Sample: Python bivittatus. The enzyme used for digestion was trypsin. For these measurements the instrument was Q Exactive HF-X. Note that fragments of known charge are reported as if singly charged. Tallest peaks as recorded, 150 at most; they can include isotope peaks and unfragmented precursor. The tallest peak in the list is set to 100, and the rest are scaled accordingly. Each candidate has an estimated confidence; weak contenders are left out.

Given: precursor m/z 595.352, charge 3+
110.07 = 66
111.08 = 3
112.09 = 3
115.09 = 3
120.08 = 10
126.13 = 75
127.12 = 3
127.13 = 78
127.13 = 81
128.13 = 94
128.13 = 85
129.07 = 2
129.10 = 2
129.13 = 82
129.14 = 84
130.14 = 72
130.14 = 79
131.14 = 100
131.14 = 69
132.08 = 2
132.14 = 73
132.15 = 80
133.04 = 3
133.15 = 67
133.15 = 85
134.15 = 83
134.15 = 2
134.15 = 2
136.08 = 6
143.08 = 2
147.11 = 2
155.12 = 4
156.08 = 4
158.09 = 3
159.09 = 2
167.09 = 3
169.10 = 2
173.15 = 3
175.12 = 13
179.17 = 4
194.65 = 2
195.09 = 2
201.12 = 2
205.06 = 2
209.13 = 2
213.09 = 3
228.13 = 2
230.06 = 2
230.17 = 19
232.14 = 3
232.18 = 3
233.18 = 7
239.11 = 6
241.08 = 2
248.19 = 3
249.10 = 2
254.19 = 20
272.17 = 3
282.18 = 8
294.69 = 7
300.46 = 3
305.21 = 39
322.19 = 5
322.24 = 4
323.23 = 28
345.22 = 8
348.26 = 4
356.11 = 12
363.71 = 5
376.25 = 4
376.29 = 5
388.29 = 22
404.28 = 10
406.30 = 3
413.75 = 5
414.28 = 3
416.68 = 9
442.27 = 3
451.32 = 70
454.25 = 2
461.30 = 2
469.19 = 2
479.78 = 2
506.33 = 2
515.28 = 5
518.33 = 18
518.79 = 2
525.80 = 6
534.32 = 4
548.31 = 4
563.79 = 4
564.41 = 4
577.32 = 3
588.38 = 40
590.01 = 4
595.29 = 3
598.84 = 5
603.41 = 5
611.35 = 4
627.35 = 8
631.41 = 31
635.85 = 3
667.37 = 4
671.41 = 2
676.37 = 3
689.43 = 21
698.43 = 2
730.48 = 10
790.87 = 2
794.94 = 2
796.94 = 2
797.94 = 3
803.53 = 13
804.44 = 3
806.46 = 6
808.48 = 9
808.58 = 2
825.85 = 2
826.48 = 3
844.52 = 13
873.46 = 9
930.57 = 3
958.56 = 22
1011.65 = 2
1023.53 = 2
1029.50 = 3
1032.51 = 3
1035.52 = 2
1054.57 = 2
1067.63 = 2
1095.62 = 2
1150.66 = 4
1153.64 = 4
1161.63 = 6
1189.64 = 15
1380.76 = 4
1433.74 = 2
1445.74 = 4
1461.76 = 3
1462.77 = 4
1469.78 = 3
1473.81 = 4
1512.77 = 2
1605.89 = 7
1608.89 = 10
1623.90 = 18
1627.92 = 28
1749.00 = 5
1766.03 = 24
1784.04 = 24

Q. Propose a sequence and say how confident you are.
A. (+304.21)-VNIVNNHTHK(+304.21) (confidence 99%)

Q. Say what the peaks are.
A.
mz,ion
110.07,Imm-H
111.08,Imm-H 13C
126.13,reporter ion
127.12,reporter ion
127.13,reporter ion
127.13,reporter ion
128.13,reporter ion
128.13,reporter ion
129.13,reporter ion
129.14,reporter ion
130.14,reporter ion
130.14,reporter ion
131.14,reporter ion
131.14,reporter ion
132.14,reporter ion
132.15,reporter ion
133.15,reporter ion
133.15,reporter ion
134.15,reporter ion
134.15,reporter ion
134.15,reporter ion
228.13,int. NI
239.11,int. HT
294.69,y2++
305.21,whole tag
345.22,y3++
376.29,a1+
404.28,b1+
413.75,y4++
451.32,y1+
518.33,b2+
518.79,y6-H2O++
548.31,b7++
577.32,y7++
588.38,y2+
598.84,b8++
603.41,a3+
631.41,b3+
667.37,b9++
671.41,y3-H2O+
689.43,y3+
730.48,b4+
808.48,y4-H2O+
826.48,y4+
844.52,b5+
930.57,a6+
958.56,b6+
1054.57,y6+
1067.63,a7+
1095.62,b7+
1153.64,y7+
1380.76,y9+
1784.04,p+

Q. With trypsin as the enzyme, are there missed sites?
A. It has none.

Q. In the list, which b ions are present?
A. b1, b2, b3, b4, b5, b6, b7, b8 and b9.

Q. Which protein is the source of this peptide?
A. Polymerase delta-interacting protein 3 isoform X1 (POLDIP3, A0A9F2WC30), residues 183 to 192.

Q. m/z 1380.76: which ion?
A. Peak m/z 1380.76 -> y9+: the last 9 residues (NIVNNHTHK), charge 1+.